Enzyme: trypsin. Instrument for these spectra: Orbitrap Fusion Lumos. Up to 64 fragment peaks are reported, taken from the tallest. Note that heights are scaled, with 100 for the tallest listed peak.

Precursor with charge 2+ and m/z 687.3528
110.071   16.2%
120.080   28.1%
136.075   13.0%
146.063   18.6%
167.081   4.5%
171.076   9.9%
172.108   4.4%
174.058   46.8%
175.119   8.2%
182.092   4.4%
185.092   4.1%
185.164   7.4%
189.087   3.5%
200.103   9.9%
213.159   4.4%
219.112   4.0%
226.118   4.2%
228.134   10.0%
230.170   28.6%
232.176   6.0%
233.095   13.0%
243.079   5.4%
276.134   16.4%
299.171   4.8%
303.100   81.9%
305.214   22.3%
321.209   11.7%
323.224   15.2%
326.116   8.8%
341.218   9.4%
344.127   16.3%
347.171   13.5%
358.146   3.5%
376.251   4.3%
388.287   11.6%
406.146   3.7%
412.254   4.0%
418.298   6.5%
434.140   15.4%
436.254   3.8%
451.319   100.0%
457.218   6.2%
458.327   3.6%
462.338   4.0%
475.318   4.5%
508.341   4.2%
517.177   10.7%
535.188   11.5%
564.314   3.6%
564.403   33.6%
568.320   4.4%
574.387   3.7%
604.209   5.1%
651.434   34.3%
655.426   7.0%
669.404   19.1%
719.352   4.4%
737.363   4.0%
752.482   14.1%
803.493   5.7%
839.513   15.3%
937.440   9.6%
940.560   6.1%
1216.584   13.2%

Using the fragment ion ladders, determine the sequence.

The precursor m/z of 687.3528 at charge 2+ translates to a neutral mass of 1372.691 Da.

For the y series, read from the C-terminus and start from water plus a proton (19.018):
y1 451.319: +432.301 = K(+304.21)
y2 564.403: +113.084 = L/I
y3 651.434: +87.031 = S
y4 752.482: +101.048 = T
y5 839.513: +87.031 = S
y6 940.560: +101.047 = T
Remainder from the last y ion to MH+: 433.14 = a stretch of undetermined residues

b ladder as read from the N-terminus, with a proton (1.007) as the base:
b1 174.058: +173.051 = M with the terminal +42.01
b2 303.100: +129.042 = E
b3 434.140: +131.040 = M
b4 535.188: +101.048 = T

Peptide: [+42.0106]-MEMTSTSLK[+304.2071] | calculated mass: 1372.690 Da. The masses do not tell L from I, so that choice is not read from the ladders.

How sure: 99%
Peak labels:
m/z 451.319: y1+
m/z 564.403: y2+
m/z 651.434: y3+
m/z 752.482: y4+
m/z 839.513: y5+
m/z 940.560: y6+
m/z 174.058: b1+
m/z 303.100: b2+
m/z 434.140: b3+
m/z 535.188: b4+
m/z 517.177: b4-H2O+
m/z 604.209: b5-H2O+
m/z 146.063: a1+
m/z 406.146: a3+
m/z 171.076: internal TS-H2O
m/z 189.087: internal TS
m/z 233.095: internal MT
m/z 305.214: cleaved tag